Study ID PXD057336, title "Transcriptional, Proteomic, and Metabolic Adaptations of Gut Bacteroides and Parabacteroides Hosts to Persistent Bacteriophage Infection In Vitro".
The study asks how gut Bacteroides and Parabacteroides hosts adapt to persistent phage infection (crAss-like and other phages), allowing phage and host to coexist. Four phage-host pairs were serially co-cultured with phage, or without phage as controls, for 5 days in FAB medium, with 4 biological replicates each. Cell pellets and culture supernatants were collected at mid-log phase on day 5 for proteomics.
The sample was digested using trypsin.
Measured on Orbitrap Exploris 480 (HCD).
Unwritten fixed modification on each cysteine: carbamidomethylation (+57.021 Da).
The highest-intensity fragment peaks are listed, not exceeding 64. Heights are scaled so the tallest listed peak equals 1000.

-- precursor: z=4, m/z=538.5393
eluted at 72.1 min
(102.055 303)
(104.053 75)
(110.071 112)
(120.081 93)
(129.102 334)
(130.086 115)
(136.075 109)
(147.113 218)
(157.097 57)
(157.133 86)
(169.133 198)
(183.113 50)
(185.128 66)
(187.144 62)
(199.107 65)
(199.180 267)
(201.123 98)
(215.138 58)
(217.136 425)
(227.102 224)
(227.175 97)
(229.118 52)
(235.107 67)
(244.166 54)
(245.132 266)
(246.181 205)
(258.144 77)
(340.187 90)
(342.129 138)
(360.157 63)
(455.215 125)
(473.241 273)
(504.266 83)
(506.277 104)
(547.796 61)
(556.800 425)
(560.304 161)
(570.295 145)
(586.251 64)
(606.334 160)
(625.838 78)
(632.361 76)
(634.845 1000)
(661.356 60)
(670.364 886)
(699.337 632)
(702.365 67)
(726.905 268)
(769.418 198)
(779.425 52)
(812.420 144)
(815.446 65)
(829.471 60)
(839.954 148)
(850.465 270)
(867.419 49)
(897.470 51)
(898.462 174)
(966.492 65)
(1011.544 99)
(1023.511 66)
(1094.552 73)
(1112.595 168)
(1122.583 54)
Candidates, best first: {"IMIDPELAGVTIEHKEEVK": "toss-up, 50%", "IMIDPELAGVTLEHKEEVK": "toss-up, 50%"}
Leucine and isoleucine cannot be told apart here.
Precursor neutral mass: 2150.128 Da
Fragment annotation for the leading candidate: y1 = 147.113; y2 = 246.181; y4 = 504.266; y5 = 632.361; y6 = 769.418; y7 = 898.462; y8 = 1011.544; y8++ = 506.277; y9 = 1112.595; y9++ = 556.800; y10++ = 606.334; y11++ = 634.845; y12++ = 670.364; y13++ = 726.905; y15++ = 839.954; y15+++ = 560.304; y16++ = 897.470; b2 = 245.132; b4 = 473.241; b5 = 570.295; b6 = 699.337; b7 = 812.420; y1-H2O = 129.102; y1-NH3 = 130.086; y9-H2O++ = 547.796; y11-H2O++ = 625.838; y12-H2O++ = 661.356; b11-H2O = 1122.583; a2 = 217.136; GV internal = 157.097; LA-CO internal = 157.133; VT-H2O internal = 183.113; LA internal = 185.128; TI-CO internal = 187.144; PE-CO internal = 199.107; VT internal = 201.123; TI internal = 215.138; PE internal = 227.102; ID internal = 229.118; KE internal = 258.144; PEL internal = 340.187; DPE internal = 342.129; MID internal = 360.157; IDPE internal = 455.215; Imm-E = 102.055; Imm-M = 104.053; Imm-H = 110.071